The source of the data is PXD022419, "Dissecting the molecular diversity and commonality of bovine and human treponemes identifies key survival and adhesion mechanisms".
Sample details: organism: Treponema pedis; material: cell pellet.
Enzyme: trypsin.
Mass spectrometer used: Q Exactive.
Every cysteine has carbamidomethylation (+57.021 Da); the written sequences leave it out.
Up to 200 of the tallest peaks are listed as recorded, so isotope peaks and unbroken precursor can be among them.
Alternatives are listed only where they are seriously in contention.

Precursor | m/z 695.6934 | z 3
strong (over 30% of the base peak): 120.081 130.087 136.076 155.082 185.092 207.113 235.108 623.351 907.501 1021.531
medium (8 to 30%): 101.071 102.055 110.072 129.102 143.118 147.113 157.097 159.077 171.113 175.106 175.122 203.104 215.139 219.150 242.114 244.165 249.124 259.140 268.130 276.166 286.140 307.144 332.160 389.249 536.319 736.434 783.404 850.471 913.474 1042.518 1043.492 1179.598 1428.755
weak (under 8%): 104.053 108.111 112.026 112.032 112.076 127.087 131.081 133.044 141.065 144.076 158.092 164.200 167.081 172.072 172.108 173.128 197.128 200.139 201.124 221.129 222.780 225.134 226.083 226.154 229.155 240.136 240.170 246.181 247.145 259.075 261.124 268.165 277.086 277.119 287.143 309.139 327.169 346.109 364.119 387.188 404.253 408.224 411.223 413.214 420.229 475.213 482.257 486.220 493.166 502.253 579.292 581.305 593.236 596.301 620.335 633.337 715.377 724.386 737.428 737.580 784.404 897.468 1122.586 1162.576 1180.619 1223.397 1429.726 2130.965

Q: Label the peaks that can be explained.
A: 175.122 y1 +R, 276.166 y2 +T, 389.249 y3 +I, 536.319 y4 +F, 623.351 y5 +S, 736.434 y6 +I, 850.471 y7 +N, 907.501 y8 +G, 1021.531 y9 +N, 1122.586 y10 +T, 1179.598 y11 +G, 203.104 b2 +TT, 158.092 y1-NH3, 259.140 y2-NH3, 1162.576 y11-NH3, 581.305 y11-H2O 2+, 1428.755 y14-H2O, 1429.726 y14-NH3, 715.377 y14-NH3 2+, 185.092 b2-H2O, 286.140 b3-H2O, 387.188 b4-H2O, 175.106 a2, 242.114 SPG internal, 268.165 PGL internal, 332.160 FSP internal, 120.081 imm(F), 287.143 b3-H2O M+1

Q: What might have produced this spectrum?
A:
  TTTTFSPGLGTNGNISFITR (99%)
Probably co-isolated: AYLEGFLNATYK [z=2] - 147.113 y1, 235.108 b2, 411.223 y3, 482.257 y4, 596.301 y5, 913.474 y8, 1042.518 y9